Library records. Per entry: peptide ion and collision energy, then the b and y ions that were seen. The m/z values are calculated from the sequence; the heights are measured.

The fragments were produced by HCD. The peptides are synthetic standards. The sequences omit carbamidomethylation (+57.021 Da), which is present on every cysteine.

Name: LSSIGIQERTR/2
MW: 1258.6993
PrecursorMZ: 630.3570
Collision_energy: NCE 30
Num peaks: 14
175.119 733 y1
201.123 372 b2
276.167 309 y2
288.155 254 b3
430.241 106 y7++
432.268 580 y3
486.783 342 y8++
530.299 943 y9++
573.815 999 y10++
689.369 258 y5
802.453 129 y6
859.474 523 y7
984.547 87 b9
1085.595 271 b10

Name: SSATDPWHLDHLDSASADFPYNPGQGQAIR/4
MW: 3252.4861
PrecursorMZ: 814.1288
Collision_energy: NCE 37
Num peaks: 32
175.071 67 b2
175.119 182 y1
246.108 37 b3
288.203 47 y2
359.240 70 y3
413.730 253 y8++
462.183 59 b5
487.299 20 y4
544.320 239 y5
600.810 20 y11++
624.276 41 b11++
672.379 192 y6
680.818 48 b12++
715.343 16 y20+++
729.400 291 y7
738.331 110 b13++
745.315 29 b7
781.847 86 b14++
817.366 69 b15++
826.453 999 y8
860.882 52 b16++
861.379 60 b24+++
882.374 61 b8
940.496 227 y9
953.914 369 b18++
995.458 35 b9
1027.448 52 b19++
1103.559 96 y10
1110.485 32 b10
1200.612 64 y11
1247.544 38 b11
1475.655 20 b13

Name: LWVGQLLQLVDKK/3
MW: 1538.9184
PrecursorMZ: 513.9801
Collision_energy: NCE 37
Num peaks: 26
138.108 12 y2++
147.113 263 y1
275.208 999 y2
300.171 982 b2
301.697 15 y5++
365.727 24 y6++
390.235 579 y3
399.239 143 b3
422.269 37 y7++
478.811 67 y8++
489.303 478 y4
542.840 51 y9++
571.351 305 y10++
584.319 215 b5
602.387 587 y5
620.885 208 y11++
697.403 181 b6
697.414 181 b12++
713.924 25 y12++
730.446 492 y6
810.487 35 b7
843.530 707 y7
956.614 421 y8
1084.672 38 y9
1141.694 343 y10
1240.762 30 y11

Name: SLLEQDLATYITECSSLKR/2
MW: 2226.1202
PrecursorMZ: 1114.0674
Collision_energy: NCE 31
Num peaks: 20
175.119 266 y1
201.123 405 b2
314.207 309 b3
443.250 204 b4
571.309 130 b5
590.362 86 y5
686.336 275 b6
750.393 241 y6
771.403 68 y13++
870.457 82 b8
879.435 213 y7
892.946 83 y15++
957.467 131 y16++
980.483 706 y8
1014.009 107 y17++
1093.567 576 y9
1256.630 502 y10
1357.678 999 y11
1428.715 849 y12
1541.799 286 y13

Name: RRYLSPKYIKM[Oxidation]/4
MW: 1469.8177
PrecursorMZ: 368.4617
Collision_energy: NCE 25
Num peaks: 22
157.108 22 b2++
166.053 126 y1
204.120 12 y3++
238.640 12 b3++
285.651 169 y4++
294.148 319 y2
295.182 72 b4++
301.184 179 b7+++
338.698 999 b5++
355.538 173 b8+++
387.224 71 b6++
393.233 31 b9+++
398.225 17 y6++
407.232 307 y3
435.931 135 b10+++
441.741 22 y7++
451.272 877 b7++
532.804 92 b8++
570.296 354 y4
589.346 107 b9++
589.357 107 b4
698.391 14 y5

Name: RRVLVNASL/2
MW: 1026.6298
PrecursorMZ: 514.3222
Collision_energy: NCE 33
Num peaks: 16
132.102 287 y1
219.134 712 y2
263.185 80 b4++
290.171 61 y3
312.719 127 b5++
313.210 75 b2
369.740 783 b6++
404.214 19 y4
405.259 607 b7++
412.278 31 b3
448.775 999 b8++
525.362 50 b4
624.430 73 b5
738.473 123 b6
809.510 109 b7
871.536 28 y8

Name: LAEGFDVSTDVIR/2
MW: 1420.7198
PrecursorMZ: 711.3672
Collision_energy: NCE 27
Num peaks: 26
175.119 78 y1
185.128 510 b2
288.203 58 y2
314.171 152 b3
371.193 79 b4
387.271 77 y3
502.298 67 y4
518.261 70 b5
526.275 24 y9++
554.785 14 y10++
603.346 167 y5
619.307 148 y11++
633.288 86 b6
654.825 75 y12++
690.378 999 y6
732.356 65 b7
789.446 392 y7
819.388 11 b8
904.473 767 y8
1035.463 10 b10
1051.542 245 y9
1108.563 617 y10
1134.531 8 b11
1237.606 312 y11
1247.615 8 b12
1308.643 76 y12